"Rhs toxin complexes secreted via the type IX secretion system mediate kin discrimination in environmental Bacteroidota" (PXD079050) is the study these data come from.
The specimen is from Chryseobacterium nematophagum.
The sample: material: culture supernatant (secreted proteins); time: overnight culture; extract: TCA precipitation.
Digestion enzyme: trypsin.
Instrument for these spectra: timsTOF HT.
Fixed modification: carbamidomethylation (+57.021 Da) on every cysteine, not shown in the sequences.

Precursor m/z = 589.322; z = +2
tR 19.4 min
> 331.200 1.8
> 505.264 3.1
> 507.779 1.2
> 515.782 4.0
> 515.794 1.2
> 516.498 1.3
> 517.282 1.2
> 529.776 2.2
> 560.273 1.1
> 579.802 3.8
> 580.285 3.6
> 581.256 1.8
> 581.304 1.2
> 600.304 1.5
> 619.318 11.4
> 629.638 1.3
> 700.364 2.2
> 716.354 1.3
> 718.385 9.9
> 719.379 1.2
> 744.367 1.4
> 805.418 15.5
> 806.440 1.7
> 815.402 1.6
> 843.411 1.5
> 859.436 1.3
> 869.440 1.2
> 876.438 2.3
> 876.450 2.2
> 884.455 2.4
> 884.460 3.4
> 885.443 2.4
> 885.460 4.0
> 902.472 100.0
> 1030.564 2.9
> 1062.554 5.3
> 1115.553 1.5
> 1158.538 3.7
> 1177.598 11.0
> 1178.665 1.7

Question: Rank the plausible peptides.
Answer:
#1 FKPSVSTQQR	almost certain, 99%

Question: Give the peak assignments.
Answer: y_8 902.47 | y_7 805.42 | y_5 619.32 | y_6 718.39 | y_9^2+ 515.78 | y_8-H2O 884.46 | y_9 1030.56 | y_8-NH3 885.44 | int. PSVSTQ 600.30

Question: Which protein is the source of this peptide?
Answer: Stress-response A/B barrel domain-containing protein (D1632_17055, A0A3M7L738), residues 56 to 65; number of other genes with the same peptide: 1.

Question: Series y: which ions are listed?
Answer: y5, y6, y7, y8 and y9.

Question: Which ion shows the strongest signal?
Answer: The peak at m/z 902.472 belongs to y_8, i.e. the last 8 residues (PSVSTQQR), charge 1+.